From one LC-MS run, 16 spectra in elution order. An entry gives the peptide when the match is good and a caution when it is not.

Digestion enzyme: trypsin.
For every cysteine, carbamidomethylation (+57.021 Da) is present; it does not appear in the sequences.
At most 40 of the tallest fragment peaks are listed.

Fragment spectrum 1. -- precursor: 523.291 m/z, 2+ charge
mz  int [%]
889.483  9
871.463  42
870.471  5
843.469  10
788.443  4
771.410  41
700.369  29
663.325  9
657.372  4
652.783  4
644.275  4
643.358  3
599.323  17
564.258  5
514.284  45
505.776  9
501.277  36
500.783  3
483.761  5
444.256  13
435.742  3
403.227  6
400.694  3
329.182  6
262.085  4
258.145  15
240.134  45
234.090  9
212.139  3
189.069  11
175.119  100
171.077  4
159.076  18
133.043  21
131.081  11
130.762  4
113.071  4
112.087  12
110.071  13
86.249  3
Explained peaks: 112.09 (imm(R-NH3)), 131.08 (a2), 159.08 (b2), 175.12 (y1), 240.13 (b3-H2O), 258.15 (b3), 329.18 (b4), 403.23 (y3), 435.74 (y8-NH3++), 444.26 (y8++), 514.28 (parent-H2O++), 599.32 (y5-NH3), 643.36 (b7), 700.37 (y6-NH3), 771.41 (y7-NH3), 788.44 (y7), 843.47 (a9), 870.47 (y8-NH3), 871.46 (b9)
Sequence: GTVATGRVER (favoured, 80%)
Observed mass: 1044.567 Da

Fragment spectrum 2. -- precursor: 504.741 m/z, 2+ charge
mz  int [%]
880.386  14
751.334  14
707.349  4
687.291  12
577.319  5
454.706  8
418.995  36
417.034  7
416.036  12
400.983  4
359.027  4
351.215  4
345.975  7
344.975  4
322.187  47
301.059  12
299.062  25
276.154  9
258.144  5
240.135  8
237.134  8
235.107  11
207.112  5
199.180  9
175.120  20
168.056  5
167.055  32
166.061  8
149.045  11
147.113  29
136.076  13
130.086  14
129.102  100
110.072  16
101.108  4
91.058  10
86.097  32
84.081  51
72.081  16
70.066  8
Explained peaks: 84.08 (imm(K-NH3)), 101.11 (a1), 175.12 (y1), 240.14 (b2-H2O), 258.14 (b2), 322.19 (y2), 687.29 (b6), 751.33 (y6), 880.39 (y7)
Sequence: KENEADFR (favoured, 70%)
Observed mass: 1007.467 Da

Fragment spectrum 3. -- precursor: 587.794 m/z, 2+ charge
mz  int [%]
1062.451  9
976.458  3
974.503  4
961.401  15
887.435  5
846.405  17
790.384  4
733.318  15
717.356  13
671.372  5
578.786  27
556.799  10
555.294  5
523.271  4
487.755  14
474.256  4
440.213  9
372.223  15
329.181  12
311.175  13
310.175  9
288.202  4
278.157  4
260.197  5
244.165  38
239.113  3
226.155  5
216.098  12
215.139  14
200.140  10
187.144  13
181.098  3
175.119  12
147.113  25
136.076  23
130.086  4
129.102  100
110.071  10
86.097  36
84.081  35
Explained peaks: 84.08 (imm(K-NH3)), 129.10 (y1-H2O), 130.09 (y1-NH3), 147.11 (y1), 226.16 (y2-H2O), 244.17 (y2), 311.18 (b3-H2O), 329.18 (b3), 372.22 (y4), 440.21 (b4-H2O), 487.76 (y9++), 523.27 (y10++), 578.79 (parent-H2O++), 717.36 (y7), 846.41 (y8), 974.50 (y9)
Sequence: EAKEMVDGAPK (secure, 98%)
Calculated mass: 1173.5700 Da | Bond coverage: 7 of 10 | Observed mass: 1173.573 Da | Residues the ladder does not order: M5-D7, G8-A9

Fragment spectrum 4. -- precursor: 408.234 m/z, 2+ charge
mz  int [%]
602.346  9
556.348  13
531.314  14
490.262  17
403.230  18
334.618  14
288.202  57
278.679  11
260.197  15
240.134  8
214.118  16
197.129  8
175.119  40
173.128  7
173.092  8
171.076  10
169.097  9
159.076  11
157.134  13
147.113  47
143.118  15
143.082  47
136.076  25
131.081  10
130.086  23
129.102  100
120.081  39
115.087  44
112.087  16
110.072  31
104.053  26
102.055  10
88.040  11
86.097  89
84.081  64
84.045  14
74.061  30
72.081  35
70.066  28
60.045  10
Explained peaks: 84.05 (imm(E-H2O)), 84.08 (imm(K-NH3)), 86.10 (imm(L/I)), 102.06 (imm(E)), 115.09 (a2), 129.10 (y1-H2O), 130.09 (y1-NH3), 143.08 (b2), 147.11 (y1), 214.12 (b3), 260.20 (y2), 531.31 (y5), 602.35 (y6)
Sequence: AAAAAAEIK (favoured, 80%)
Observed mass: 814.453 Da

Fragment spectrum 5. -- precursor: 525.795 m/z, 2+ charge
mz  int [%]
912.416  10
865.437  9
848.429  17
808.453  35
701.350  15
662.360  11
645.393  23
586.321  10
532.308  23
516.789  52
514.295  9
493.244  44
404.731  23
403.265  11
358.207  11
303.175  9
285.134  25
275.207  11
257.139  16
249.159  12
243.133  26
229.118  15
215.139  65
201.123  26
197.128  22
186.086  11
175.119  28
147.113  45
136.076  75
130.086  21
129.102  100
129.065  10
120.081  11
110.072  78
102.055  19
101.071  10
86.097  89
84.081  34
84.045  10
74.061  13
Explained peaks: 84.05 (imm(E-H2O)), 84.08 (imm(K-NH3)), 86.10 (imm(L/I)), 101.07 (imm(Q)), 102.06 (a1), 129.10 (y1-H2O), 130.09 (y1-NH3), 136.08 (imm(Y)), 147.11 (y1), 215.14 (a2), 243.13 (b2), 275.21 (y2), 403.27 (y3), 404.73 (y6++), 514.30 (y4-H2O), 516.79 (parent-H2O++), 532.31 (y4), 645.39 (y5), 808.45 (y6)
Sequence: ELYLEQKK (probable, 95%)
Calculated mass: 1049.5757 Da | Bond coverage: 6 of 7 | Observed mass: 1049.575 Da | Residues the ladder does not order: E1-L2

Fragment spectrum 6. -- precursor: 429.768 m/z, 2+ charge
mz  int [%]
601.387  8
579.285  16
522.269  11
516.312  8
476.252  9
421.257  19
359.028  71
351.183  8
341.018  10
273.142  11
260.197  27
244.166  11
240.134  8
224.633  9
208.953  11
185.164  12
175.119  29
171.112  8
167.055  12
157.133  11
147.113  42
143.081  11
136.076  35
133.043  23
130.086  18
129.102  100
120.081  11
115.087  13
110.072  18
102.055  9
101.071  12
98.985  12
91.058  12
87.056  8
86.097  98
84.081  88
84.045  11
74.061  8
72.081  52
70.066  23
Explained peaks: 72.08 (imm(V)), 84.05 (imm(E-H2O)), 84.08 (imm(K-NH3)), 86.10 (imm(L/I)), 102.06 (imm(E)), 129.10 (y1-H2O), 130.09 (y1-NH3), 147.11 (y1), 240.13 (b2-H2O), 260.20 (y2), 421.26 (parent-NH3++), 601.39 (y5)
Sequence: KEVIELK (uncertain, 55%)
Observed mass: 857.521 Da

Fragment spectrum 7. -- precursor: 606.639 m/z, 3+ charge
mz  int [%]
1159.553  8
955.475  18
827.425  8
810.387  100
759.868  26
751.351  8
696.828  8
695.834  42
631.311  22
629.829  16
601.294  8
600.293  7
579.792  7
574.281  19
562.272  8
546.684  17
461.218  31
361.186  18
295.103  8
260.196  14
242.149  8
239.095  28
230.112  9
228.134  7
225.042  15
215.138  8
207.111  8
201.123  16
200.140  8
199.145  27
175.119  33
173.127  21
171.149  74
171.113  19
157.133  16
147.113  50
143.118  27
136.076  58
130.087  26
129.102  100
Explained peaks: 129.10 (y1-H2O), 130.09 (y1-NH3), 147.11 (y1), 171.15 (a2), 173.13 (VT-CO internal), 199.15 (b2), 201.12 (VT internal), 230.11 (TQ internal), 461.22 (y4), 562.27 (y5), 631.31 (y11++), 695.83 (y12++), 751.35 (y13-NH3++), 759.87 (y13++), 810.39 (y14++)
Sequence: VVTQEEVSRVETPGCK (probable, 90%)
Calculated mass: 1816.8989 Da | Bond coverage: 7 of 15 | Observed mass: 1816.895 Da | Residues the ladder does not order: E6-E11, P13-C15

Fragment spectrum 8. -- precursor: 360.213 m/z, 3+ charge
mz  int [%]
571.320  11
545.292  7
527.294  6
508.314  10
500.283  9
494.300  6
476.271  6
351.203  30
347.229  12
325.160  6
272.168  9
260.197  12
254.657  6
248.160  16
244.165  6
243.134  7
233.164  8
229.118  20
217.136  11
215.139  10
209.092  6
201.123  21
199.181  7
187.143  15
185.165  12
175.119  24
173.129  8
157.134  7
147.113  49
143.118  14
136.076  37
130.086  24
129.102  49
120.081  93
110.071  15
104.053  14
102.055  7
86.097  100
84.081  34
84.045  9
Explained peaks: 84.05 (imm(E-H2O)), 84.08 (imm(K-NH3)), 86.10 (imm(L/I)), 102.06 (imm(E)), 120.08 (imm(F)), 129.10 (y1-H2O), 130.09 (y1-NH3), 147.11 (y1), 187.14 (LT-CO internal), 215.14 (LT internal), 248.16 (y2), 254.66 (y4++), 500.28 (b4), 508.31 (y4), 571.32 (b5)
Sequence: LRETAFLTK (favoured, 75%)
Observed mass: 1077.617 Da

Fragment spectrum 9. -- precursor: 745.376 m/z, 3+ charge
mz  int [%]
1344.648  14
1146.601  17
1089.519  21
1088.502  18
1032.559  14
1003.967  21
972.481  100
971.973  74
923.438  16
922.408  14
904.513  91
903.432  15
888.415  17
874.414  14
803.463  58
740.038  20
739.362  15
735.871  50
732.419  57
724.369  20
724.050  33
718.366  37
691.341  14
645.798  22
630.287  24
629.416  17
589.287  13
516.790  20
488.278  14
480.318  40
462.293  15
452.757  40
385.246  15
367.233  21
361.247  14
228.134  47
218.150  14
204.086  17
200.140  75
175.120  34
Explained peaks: -
Sequence: no confident match
Observed mass: 2233.106 Da

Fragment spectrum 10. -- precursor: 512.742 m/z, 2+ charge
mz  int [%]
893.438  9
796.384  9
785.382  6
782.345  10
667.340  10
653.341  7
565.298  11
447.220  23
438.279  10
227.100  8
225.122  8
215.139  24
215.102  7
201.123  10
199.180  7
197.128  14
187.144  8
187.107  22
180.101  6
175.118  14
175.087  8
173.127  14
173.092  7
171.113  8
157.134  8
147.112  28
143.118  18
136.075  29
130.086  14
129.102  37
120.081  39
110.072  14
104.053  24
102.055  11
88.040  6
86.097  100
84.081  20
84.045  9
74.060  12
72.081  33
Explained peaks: 72.08 (imm(V)), 84.05 (imm(E-H2O)), 84.08 (imm(K-NH3)), 86.10 (imm(L/I)), 88.04 (imm(D)), 102.06 (a1), 120.08 (imm(F)), 129.10 (y1-H2O), 130.09 (y1-NH3), 143.12 (IG-CO internal), 147.11 (y1), 171.11 (IG internal), 215.14 (a2), 225.12 (b2-H2O), 565.30 (y5), 782.35 (y7)
Sequence: EIGCGDFVK (uncertain, 50%); else ELGCGDFVK (outside chance, 25%)
Observed mass: 1023.469 Da

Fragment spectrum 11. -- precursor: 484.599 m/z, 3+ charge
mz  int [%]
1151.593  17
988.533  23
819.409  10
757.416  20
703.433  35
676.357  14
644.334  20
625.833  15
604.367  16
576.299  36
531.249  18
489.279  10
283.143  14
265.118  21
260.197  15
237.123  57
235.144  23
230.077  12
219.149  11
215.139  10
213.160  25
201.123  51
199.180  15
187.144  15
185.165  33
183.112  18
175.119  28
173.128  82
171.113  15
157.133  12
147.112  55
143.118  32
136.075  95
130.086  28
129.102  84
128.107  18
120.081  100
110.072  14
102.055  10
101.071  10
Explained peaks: -
Sequence: none found
Observed mass: 1450.775 Da

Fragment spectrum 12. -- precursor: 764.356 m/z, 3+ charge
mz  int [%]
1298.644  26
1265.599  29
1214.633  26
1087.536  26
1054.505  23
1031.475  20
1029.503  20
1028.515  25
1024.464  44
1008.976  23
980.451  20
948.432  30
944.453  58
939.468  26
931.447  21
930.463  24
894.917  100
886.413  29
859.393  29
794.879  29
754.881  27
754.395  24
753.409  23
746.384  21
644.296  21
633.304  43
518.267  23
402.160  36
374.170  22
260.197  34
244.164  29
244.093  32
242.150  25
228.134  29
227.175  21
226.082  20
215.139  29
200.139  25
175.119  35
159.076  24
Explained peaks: -
Sequence: unidentified
Observed mass: 2290.046 Da

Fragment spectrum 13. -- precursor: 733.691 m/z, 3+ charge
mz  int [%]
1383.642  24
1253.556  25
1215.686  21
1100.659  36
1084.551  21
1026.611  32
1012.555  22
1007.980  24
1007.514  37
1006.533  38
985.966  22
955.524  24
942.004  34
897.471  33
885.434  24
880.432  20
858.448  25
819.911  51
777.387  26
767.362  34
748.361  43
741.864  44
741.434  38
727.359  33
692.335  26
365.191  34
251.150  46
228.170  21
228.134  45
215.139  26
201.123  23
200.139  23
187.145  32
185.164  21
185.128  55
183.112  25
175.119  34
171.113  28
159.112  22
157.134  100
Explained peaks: -
Sequence: unknown
Observed mass: 2198.051 Da

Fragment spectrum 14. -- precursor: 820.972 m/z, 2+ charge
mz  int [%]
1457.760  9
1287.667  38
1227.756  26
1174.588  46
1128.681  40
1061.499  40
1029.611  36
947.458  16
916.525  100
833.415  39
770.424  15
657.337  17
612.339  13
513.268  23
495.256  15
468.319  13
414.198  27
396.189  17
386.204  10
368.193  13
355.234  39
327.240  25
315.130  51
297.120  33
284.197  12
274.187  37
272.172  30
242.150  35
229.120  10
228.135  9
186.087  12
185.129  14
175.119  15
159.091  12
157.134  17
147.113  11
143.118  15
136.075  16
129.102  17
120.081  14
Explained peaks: -
Sequence: unassigned
Observed mass: 1639.929 Da

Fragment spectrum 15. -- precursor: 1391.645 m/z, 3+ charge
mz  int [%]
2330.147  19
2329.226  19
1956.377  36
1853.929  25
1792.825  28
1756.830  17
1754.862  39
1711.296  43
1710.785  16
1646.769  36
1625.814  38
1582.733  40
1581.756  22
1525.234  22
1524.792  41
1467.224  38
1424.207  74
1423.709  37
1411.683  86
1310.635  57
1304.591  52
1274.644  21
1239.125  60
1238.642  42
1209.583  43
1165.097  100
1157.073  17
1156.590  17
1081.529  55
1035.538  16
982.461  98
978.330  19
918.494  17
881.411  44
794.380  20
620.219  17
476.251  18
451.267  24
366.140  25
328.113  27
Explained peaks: -
Sequence: no peptide assigned
Observed mass: 4171.913 Da

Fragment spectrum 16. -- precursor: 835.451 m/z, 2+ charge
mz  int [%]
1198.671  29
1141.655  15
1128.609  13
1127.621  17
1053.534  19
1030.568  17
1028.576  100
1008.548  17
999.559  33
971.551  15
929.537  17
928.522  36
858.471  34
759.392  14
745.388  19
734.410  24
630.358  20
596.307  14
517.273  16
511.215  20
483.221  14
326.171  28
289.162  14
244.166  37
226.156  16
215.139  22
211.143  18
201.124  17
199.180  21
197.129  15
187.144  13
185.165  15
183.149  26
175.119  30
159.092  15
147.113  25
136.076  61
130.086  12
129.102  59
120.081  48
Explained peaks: -
Sequence: no reliable match
Observed mass: 1668.887 Da